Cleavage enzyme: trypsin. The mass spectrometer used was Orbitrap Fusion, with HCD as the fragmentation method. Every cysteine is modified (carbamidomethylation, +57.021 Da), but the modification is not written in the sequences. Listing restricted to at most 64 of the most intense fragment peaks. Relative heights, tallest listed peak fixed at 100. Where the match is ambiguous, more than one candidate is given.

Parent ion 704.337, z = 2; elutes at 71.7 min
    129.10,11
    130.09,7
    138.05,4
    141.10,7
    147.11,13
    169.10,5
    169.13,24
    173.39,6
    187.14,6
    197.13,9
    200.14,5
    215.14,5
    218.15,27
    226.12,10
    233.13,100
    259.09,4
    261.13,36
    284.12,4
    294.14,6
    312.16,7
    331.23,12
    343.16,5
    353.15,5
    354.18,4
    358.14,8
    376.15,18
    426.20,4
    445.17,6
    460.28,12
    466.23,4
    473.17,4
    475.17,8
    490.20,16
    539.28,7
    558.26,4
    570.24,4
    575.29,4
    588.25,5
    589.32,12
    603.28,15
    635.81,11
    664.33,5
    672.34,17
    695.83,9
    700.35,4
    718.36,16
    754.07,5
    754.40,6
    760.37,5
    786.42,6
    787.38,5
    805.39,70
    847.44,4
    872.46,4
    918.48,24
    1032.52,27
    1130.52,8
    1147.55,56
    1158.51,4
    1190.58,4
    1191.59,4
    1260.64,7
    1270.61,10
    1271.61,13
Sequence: M[+15.9949]LDNLSEEEIAK (0.99)
Formula: C58H98N14O24S
Calculated monoisotopic mass: 1406.6599 Da
Bonds covered: 11 of 11
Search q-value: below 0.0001
Order not shown by the fragments: none
What each peak is:
* 147.11 = y1
* 218.15 = y2
* 331.23 = y3
* 460.28 = y4
* 589.32 = y5
* 718.36 = y6
* 805.39 = y7
* 918.48 = y8
* 1032.52 = y9
* 1147.55 = y10
* 1260.64 = y11
* 261.13 = b2
* 376.15 = b3
* 490.20 = b4
* 603.28 = b5
* 129.10 = y1-18
* 130.09 = y1-17
* 200.14 = y2-18
* 700.35 = y6-18
* 787.38 = y7-18
* 1130.52 = y10-17
* 197.13 = b2-64
* 312.16 = b3-64
* 358.14 = b3-18
* 426.20 = b4-64
* 473.17 = b4-17
* 539.28 = b5-64
* 233.13 = a2
* 575.29 = a5
* 672.34 = parent-64^2
* 695.83 = parent-17^2
* 259.09 = int. EE
* 343.16 = int. LDN
* 475.17 = int. SEEE